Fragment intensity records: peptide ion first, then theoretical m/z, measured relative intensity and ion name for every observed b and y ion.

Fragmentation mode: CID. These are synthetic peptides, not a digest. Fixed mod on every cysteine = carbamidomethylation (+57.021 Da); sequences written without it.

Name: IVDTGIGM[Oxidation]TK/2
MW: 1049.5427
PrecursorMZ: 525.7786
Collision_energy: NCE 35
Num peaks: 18
213.160 65 b2+
248.160 5 y2+
328.187 23 b3+
395.196 8 y3+
419.702 3 y8++
429.234 20 b4+
452.217 69 y4+
469.237 5 y9++
486.256 14 b5+
565.301 25 y5+
599.340 32 b6+
622.323 48 y6+
656.361 4 b7+
723.371 40 y7+
803.397 5 b8+
838.398 100 y8+
904.444 3 b9+
937.466 14 y9+

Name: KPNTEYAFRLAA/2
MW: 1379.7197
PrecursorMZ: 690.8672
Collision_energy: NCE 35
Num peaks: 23
226.155 11 b2+
340.198 5 b3+
406.227 2 y7++
430.277 16 y4+
441.246 5 b4+
470.748 5 y8++
554.283 39 b9++
570.288 23 b5+
577.346 50 y5+
578.293 16 y10++
610.825 25 b10++
626.820 57 y11++
646.343 100 b11++
648.383 41 y6+
733.352 9 b6+
804.389 16 b7+
811.446 82 y7+
940.489 39 y8+
951.457 16 b8+
1041.536 64 y9+
1107.558 5 b9+
1155.579 68 y10+
1252.632 68 y11+

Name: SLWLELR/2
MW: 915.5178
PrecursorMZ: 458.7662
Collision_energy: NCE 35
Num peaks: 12
175.119 1 y1+
201.123 28 b2+
288.203 5 y2+
358.708 47 y5++
387.203 18 b3+
415.250 1 y6++
417.246 15 y3+
500.287 8 b4+
530.330 30 y4+
629.329 3 b5+
716.409 100 y5+
742.413 2 b6+

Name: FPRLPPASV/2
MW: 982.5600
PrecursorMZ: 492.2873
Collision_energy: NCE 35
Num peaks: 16
205.118 26 y2+
306.187 6 b5++
354.713 9 b6++
373.208 7 y4+
390.232 14 b7++
401.230 7 b3+
418.753 10 y8++
433.748 100 b8++
470.261 29 y5+
514.314 24 b4+
583.345 4 y6+
611.366 9 b5+
739.446 4 y7+
779.456 60 b7+
836.499 2 y8+
866.488 18 b8+